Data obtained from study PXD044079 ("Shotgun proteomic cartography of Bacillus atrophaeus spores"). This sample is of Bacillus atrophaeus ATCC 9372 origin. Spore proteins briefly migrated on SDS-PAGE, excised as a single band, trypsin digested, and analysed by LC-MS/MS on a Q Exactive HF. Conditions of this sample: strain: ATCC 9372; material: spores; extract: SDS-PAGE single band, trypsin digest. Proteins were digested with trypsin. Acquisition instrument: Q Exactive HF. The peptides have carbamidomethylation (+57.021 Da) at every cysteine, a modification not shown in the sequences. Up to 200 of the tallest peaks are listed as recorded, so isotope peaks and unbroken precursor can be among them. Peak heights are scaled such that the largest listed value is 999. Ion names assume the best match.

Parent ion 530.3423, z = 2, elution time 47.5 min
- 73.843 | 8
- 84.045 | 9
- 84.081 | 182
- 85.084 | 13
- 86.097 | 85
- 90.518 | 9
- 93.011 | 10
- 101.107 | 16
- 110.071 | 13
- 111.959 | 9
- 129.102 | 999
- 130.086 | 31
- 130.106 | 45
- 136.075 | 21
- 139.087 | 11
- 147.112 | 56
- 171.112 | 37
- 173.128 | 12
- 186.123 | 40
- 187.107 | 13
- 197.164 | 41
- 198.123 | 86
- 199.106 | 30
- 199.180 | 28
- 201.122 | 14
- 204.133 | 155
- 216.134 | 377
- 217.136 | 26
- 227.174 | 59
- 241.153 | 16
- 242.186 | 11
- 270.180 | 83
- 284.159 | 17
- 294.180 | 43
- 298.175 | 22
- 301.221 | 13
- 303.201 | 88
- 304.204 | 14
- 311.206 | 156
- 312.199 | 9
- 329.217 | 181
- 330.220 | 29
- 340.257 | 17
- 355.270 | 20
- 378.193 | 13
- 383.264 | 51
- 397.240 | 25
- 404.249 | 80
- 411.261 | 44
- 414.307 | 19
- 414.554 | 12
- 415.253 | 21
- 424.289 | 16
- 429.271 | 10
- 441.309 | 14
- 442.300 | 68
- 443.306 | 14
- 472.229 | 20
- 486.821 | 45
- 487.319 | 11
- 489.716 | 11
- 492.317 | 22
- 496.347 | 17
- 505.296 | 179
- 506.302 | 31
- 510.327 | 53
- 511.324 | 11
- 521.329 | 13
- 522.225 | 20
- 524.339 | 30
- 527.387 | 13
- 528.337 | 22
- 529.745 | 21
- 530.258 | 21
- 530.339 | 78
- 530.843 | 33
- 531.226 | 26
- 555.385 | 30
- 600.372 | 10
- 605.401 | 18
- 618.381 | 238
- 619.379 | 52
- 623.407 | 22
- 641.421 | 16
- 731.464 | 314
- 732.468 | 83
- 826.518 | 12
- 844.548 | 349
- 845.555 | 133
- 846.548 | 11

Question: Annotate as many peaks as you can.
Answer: 147.112: y1 +K; 204.133: y2 +G; 303.201: y3 +V; 404.249: y4 +T; 505.296: y5 +T; 618.381: y6 +I; 731.464: y7 +L; 844.548: y8 +L; 486.821: y9²⁺ +K; 216.134: b2 +SK; 329.217: b3 +L; 442.300: b4 +L; 555.385: b5 +I; 129.102: y1-H2O; 130.086: y1-NH3; 186.123: y2-H2O; 187.107: y2-NH3; 600.372: y6-H2O; 198.123: b2-H2O; 199.106: b2-NH3; 311.206: b3-H2O; 424.289: b4-H2O; 301.221: a3; 414.307: a4; 527.387: a5; 530.339: precursor²⁺; 173.128: TV-CO internal; 199.180: LL-CO internal; 201.122: TV internal; 227.174: LL internal; 242.186: KL internal; 340.257: LLI internal; 355.270: KLL internal; 415.253: ITTV internal; 429.271: LITT internal; 441.309: LLIT internal; 84.081: immonium K-NH3; 86.097: immonium L/I; 101.107: immonium K; 85.084: immonium K-NH3 iso1; 130.106: y1-H2O iso1; 217.136: b2 iso1; 304.204: y3 iso1; 330.220: b3 iso1; 443.306: b4 iso1; 487.319: y9²⁺ iso1; 506.302: y5 iso1; 530.843: precursor²⁺ iso1; 619.379: y6 iso1; 732.468: y7 iso1; 845.555: y8 iso1

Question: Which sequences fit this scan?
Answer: SKLLITTVGK
Match probability: 0.99

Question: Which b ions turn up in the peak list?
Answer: b2, b3, b4 and b5.

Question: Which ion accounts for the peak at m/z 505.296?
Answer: m/z 505.296 represents y5, namely the last 5 residues (TTVGK), charge 1+.

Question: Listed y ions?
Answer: y1, y2, y3, y4, y5, y6, y7, y8 and y9.